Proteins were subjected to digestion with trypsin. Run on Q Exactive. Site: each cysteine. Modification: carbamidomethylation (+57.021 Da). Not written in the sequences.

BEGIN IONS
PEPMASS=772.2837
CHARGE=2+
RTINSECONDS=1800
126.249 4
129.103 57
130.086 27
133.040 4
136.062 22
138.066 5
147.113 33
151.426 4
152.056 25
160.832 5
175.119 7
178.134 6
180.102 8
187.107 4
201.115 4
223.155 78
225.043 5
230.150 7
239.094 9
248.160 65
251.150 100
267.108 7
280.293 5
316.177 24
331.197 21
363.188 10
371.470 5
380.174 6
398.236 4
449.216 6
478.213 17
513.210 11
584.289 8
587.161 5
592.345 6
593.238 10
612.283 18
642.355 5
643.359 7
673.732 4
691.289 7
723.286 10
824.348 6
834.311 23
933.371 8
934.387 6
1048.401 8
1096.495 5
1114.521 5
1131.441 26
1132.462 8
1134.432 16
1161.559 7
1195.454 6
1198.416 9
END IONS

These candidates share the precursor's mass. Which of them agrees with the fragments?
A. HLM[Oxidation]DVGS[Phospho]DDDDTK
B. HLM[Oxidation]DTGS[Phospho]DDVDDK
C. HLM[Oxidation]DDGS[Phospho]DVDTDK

A, namely HLM[Oxidation]DVGS[Phospho]DDDDTK.

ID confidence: 0.99
Assignments:
- y1-H2O, 129.103
- y1-NH3, 130.086
- y1, 147.113
- a2, 223.155
- y2-H2O, 230.150
- y2, 248.160
- b2, 251.150
- y3, 363.188
- b3-H2O, 380.174
- b4-CH4SO, 449.216
- y4, 478.213
- b4, 513.210
- a5, 584.289
- y5, 593.238
- b5, 612.283
- precursor-H3PO4++, 723.286
- y8-H3PO4, 834.311
- y9-H3PO4, 933.371
- y10-H3PO4, 1048.401
- y11-H3PO4, 1195.454
- b11-H3PO4, 1198.416